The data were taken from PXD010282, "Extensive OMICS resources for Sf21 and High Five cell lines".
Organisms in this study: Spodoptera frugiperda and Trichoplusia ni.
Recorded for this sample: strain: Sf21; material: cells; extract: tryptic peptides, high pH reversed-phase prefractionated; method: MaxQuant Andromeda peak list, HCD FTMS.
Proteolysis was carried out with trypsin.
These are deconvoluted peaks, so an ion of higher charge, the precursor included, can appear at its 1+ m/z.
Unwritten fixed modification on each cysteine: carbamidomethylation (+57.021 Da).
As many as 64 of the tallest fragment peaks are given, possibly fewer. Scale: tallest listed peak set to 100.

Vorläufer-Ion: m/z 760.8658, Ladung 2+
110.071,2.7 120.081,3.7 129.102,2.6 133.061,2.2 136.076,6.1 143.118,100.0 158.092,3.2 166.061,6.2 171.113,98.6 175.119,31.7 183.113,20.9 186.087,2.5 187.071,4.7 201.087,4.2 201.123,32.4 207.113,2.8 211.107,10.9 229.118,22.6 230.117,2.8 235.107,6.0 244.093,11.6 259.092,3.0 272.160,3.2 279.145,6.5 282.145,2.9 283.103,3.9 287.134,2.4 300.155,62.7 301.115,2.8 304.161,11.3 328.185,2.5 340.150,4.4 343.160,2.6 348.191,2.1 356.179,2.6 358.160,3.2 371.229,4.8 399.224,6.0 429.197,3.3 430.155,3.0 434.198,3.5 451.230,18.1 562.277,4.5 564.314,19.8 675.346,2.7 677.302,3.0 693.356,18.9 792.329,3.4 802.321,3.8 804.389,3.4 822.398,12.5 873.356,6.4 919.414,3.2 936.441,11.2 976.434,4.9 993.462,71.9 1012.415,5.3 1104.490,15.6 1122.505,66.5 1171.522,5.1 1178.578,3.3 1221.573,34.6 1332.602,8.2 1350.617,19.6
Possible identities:
- AVEVEGNEELFER | high, 99%
Modifications: none | Formula: C65H101N17O25 | Monoisotopic mass: 1519.7155 Da | Share of listed intensity explained: 87% | Backbone bonds with an ion: 11 of 12 | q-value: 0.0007 | Residues the ladder does not order: A1-V2
Ions assigned: {"imm(F)": 120.081, "a2": 143.118, "y1-NH3": 158.092, "b2": 171.113, "y1": 175.119, "int. EG": 187.071, "int. VE-CO": 201.123, "int. VE-H2O": 211.107, "int. VE": 229.118, "int. NE": 244.093, "int. EE": 259.092, "a3": 272.160, "b3-H2O": 282.145, "int. EGN-H2O": 283.103, "y2-NH3": 287.134, "b3": 300.155, "int. EGN": 301.115, "y2": 304.161, "int. VEV": 328.185, "int. EVE-H2O": 340.150, "int. EVE": 358.160, "a4": 371.229, "b4": 399.224, "int. EGNE": 430.155, "y3-NH3": 434.198, "y3": 451.230, "y4": 564.314, "y5-H2O": 675.346, "y5": 693.356, "y6-H2O": 804.389, "y6": 822.398, "y7-NH3": 919.414, "y7": 936.441, "y8-NH3": 976.434, "y8": 993.462, "y9-H2O": 1104.490, "y9": 1122.505, "y10": 1221.573, "y11-H2O": 1332.602, "y11": 1350.617}